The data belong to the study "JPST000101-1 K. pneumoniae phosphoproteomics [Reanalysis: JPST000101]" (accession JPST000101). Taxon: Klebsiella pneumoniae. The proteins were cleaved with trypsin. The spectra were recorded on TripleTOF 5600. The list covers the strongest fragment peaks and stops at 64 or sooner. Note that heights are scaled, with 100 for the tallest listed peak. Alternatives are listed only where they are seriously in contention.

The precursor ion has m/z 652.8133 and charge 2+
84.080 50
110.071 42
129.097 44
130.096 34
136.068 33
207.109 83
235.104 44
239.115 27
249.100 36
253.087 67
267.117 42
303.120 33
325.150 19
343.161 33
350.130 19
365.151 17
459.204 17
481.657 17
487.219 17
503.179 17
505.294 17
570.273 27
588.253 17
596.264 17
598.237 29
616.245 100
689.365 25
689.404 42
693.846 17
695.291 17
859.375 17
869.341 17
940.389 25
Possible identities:
  SFDHEPSSALSK 0.90
Modified residues: none
Elemental formula: C56H85N15O21
Monoisotopic mass: 1303.6044 Da
Explained intensity: 45%
Backbone bonds with an ion: 4 of 11
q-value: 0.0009
Ions assigned: 616.245: b5 | 207.109: a2 | 84.080: imm(K-NH3) | 235.104: b2 | 110.071: imm(H) | 343.161: internal-PSSA | 598.237: b5-H2O | 940.389: b9-H2O | 350.130: b3 | 869.341: b8-H2O | 505.294: y5 | 695.291: b6-H2O